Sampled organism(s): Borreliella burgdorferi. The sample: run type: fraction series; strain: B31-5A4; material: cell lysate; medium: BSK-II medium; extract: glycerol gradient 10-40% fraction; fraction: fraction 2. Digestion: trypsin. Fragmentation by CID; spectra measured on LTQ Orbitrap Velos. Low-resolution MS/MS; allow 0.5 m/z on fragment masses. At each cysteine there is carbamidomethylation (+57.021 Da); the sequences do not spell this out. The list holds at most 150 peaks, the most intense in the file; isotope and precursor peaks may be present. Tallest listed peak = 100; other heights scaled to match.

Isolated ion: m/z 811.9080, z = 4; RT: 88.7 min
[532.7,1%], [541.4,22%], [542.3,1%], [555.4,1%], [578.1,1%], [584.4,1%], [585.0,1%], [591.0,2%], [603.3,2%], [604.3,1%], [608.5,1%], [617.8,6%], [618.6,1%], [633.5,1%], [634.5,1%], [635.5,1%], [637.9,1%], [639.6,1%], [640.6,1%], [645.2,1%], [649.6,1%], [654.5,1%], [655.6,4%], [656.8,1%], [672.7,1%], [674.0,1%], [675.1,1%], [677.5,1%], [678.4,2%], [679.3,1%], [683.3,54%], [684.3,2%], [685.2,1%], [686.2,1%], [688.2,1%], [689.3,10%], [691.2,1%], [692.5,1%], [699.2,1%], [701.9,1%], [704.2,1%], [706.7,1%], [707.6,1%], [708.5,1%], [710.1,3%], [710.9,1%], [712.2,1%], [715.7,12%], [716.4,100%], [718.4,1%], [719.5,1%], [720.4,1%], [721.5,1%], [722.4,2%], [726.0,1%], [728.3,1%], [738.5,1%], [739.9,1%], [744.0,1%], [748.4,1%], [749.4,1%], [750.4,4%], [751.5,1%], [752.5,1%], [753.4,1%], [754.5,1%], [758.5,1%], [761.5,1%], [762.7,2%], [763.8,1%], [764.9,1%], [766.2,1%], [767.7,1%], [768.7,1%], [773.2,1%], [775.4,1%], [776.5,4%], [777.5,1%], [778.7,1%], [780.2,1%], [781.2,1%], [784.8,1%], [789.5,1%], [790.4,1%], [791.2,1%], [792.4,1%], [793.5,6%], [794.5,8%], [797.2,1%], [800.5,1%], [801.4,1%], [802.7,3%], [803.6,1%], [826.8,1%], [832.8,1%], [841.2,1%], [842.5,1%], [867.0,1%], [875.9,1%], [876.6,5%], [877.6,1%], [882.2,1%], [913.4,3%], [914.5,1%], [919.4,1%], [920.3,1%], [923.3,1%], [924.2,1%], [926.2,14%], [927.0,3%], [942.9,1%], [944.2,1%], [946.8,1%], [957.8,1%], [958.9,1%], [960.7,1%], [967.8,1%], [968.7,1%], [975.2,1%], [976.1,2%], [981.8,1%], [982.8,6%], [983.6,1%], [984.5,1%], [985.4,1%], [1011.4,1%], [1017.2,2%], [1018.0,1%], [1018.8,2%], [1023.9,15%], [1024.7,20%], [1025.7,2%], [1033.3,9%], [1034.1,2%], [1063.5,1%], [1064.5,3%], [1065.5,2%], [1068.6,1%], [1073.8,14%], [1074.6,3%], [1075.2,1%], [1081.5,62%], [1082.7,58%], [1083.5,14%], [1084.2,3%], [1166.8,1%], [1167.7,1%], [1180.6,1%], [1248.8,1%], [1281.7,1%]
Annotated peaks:
y6: 750.4
y7: 913.4
y9: 1081.5
y9²⁺: 541.4
b14²⁺: 776.5
b16²⁺: 876.6
b17²⁺: 926.2
b18²⁺: 982.8
b19²⁺: 1033.3
b19³⁺: 689.3
y9-NH3: 1064.5
b19-H2O²⁺: 1023.9
b20-H2O²⁺: 1073.8
y6 isotope: 751.5
y7 isotope: 914.5
y9-NH3 isotope: 1065.5
Peptide: MKETAEAYLGEKVTEAVITVPAYFNDAQR
Chance of being right: 99%
Close rivals: none
Elemental formula: C144H226N36O47S; Intensity explained: 30%; Cleavages seen: 8 of 28; Protein: Chaperone protein DnaK (dnaK, P0C922); Location: 123-151; Organism: Borreliella burgdorferi; Neutral mass: 3243.603 Da; Residues the ladder does not order: M1-T14, E15-A16, P21-A22, F24-R29